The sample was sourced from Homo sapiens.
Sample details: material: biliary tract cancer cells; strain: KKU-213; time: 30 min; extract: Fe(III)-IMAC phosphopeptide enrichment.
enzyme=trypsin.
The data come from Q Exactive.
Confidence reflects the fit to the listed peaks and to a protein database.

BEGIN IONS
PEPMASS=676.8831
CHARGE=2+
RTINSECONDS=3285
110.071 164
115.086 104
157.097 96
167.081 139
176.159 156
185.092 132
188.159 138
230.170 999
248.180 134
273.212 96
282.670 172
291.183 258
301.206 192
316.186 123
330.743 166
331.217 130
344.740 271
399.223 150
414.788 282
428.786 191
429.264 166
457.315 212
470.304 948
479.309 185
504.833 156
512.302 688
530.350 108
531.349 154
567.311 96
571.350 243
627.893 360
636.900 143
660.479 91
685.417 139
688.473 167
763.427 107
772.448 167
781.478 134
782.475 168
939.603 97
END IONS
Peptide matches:
* [+229.1629]-TK[+229.1629]PAT[+79.9663]PSL: leaning
Interpreted peaks: 230.170 = cleaved tag, 316.186 = y3, 331.217 = b1, 399.223 = y4-98, 428.786 = b4(2+), 470.304 = b5-98(2+), 567.311 = y6-98, 627.893 = prec-98(2+), 660.479 = a2, 688.473 = b2, 939.603 = b5-98